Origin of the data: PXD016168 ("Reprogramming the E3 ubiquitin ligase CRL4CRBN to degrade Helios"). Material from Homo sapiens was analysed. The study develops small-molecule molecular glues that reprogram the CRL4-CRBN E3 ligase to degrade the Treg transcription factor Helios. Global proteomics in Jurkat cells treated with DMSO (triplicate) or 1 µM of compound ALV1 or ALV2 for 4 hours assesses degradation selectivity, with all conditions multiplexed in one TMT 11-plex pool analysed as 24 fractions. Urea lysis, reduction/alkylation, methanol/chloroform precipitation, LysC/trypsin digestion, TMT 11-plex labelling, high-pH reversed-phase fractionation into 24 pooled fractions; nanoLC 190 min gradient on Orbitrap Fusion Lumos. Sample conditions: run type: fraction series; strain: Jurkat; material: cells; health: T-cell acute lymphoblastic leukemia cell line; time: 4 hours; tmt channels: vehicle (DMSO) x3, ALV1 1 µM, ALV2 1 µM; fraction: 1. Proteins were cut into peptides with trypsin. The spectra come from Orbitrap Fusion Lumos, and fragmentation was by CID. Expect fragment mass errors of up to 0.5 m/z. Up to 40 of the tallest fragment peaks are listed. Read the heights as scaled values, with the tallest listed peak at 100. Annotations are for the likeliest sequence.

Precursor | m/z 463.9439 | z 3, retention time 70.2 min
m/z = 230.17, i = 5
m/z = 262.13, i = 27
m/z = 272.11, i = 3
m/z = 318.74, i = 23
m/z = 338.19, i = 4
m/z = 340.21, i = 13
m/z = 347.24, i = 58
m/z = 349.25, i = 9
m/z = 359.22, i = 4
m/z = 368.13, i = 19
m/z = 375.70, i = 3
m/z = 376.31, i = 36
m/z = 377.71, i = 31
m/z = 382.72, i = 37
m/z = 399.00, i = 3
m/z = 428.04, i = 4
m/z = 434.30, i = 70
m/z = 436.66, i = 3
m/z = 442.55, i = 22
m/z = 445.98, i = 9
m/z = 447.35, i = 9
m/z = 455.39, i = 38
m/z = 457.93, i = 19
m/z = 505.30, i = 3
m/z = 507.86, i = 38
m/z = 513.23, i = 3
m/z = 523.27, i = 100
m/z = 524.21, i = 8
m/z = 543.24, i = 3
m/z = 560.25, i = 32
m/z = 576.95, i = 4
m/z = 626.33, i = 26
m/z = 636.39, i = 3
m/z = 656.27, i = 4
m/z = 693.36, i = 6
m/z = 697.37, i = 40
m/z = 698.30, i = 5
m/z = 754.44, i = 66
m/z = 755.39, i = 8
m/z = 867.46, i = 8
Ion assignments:
m/z 262.13: y2^2
m/z 318.74: y3^2
m/z 340.21: b5-18^2
m/z 347.24: y4^2
m/z 349.25: b5^2
m/z 376.31: y1
m/z 377.71: b6^2
m/z 382.72: y5^2
m/z 434.30: b7^2
m/z 457.93: prec-18^3
m/z 505.30: y2-18
m/z 507.86: b8^2
m/z 513.23: b3
m/z 523.27: y2
m/z 524.21: y2 isotope
m/z 626.33: b4
m/z 636.39: y3
m/z 693.36: y4
m/z 697.37: b5
m/z 698.30: b5 isotope
m/z 754.44: b6
m/z 755.39: b6 isotope
m/z 867.46: b7
Suggested sequence: (+229.16)-EPGIAGLM(+15.99)K(+229.16)
Estimated confidence: 0.99
Chemical formula: C56[13C]8H110N12[15N]2O17S
Calculated mass: 1388.8103 Da
Precursor mass error: -0.3 ppm
Matched intensity: 79%
Bonds covered: 6 of 8
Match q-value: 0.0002
Protein's organism: Homo sapiens
Measured neutral mass: 1388.810 Da